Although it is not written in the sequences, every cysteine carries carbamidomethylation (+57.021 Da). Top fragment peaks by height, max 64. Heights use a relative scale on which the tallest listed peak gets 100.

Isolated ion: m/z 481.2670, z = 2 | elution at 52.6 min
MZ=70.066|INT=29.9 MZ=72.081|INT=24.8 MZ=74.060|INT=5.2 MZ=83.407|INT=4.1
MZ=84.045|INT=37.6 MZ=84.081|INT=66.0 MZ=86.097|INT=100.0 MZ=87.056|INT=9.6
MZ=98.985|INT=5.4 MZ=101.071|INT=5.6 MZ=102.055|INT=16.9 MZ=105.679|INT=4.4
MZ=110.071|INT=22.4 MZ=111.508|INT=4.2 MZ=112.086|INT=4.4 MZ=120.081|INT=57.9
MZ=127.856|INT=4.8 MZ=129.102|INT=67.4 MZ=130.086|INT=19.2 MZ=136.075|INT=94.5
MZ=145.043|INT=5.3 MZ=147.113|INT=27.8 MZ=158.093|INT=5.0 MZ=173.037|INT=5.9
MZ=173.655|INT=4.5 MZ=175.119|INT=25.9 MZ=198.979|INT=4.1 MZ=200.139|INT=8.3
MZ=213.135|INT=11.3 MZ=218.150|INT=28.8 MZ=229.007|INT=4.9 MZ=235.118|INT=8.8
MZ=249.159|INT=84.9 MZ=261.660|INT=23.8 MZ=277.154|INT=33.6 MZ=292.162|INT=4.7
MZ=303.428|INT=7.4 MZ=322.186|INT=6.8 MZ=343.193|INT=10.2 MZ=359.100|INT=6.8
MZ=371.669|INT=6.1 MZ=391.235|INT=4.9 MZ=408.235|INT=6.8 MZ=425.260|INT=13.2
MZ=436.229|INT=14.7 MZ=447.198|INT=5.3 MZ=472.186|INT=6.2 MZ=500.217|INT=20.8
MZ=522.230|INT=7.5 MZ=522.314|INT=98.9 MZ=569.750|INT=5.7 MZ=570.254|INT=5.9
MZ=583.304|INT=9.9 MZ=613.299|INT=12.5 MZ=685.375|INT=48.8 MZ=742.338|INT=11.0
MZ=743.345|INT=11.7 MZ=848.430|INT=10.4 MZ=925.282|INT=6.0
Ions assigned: 175.12 is y1 | 425.26 is y3 | 522.31 is y4 | 261.66 is y4++ | 685.38 is y5 | 343.19 is y5++ | 277.15 is b2 | 158.09 is y1-NH3 | 408.24 is y3-NH3 | 249.16 is a2 | 235.12 is int(PH) | 70.07 is imm P | 86.10 is imm L/I | 110.07 is imm H | 112.09 is imm R-NH3 | 136.08 is imm Y
Top hit: LYYPHIR
Conf.: high
Modified residues: none
Calculated monoisotopic mass: 960.5181 Da
Explained intensity: 51%
Backbone bonds with an ion: 4 of 6
Observed mass: 960.519 Da
Order taken from the database: L1-Y2, H5-I6

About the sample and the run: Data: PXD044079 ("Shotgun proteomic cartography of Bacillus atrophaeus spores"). This sample is of Bacillus atrophaeus ATCC 9372 origin. Experimental condition: strain: ATCC 9372; material: spores; extract: SDS-PAGE single band, trypsin digest. Peptides were produced with trypsin as the protease. Acquisition was done on Q Exactive HF.